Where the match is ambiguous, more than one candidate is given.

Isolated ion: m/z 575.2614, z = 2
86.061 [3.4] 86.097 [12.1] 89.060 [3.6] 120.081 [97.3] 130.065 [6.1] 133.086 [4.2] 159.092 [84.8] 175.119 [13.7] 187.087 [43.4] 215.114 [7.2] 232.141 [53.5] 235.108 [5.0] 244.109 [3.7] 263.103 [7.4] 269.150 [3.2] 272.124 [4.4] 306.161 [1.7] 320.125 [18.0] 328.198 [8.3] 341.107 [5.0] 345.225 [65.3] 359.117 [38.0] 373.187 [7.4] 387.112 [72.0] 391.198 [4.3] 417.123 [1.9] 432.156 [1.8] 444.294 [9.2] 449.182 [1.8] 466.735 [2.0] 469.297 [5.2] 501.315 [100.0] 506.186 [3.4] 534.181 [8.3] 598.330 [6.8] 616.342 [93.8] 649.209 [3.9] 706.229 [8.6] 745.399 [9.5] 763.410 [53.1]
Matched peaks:
ion	m/z
imm. L/I	86.097
imm. F	120.081
imm. W	159.092
y1	175.119
y2-NH3	215.114
y2	232.141
int FD-CO	235.108
int GW	244.109
int FD	263.103
int DGV	272.124
int FDG	320.125
y3-NH3	328.198
y3	345.225
a3	359.117
b3	387.112
y4	444.294
int WFD	449.182
y8-NH3^2	466.735
y5	501.315
a4	506.186
b4	534.181
y6-H2O	598.330
y6	616.342
b5	649.209
b6	706.229
y7-H2O	745.399
y7	763.410
Best hit: C(+39.99)GWFDGVIGR [more likely than not]

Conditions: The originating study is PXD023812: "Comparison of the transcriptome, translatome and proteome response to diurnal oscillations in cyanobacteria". The origin of the sample is Synechocystis sp. PCC 6803 substr. GT-I. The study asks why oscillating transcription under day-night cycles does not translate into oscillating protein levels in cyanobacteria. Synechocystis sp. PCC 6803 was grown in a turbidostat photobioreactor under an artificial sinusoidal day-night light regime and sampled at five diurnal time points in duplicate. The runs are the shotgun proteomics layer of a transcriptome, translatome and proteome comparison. Experimental condition: strain: PCC 6803 substrain GT-I; material: cells; medium: BG-11; setting: turbidostat photobioreactor, artificial day-night light regime, 7% CO2. For digestion, trypsin was used. Spectra were acquired by HCD fragmentation; the instrument was Q Exactive HF.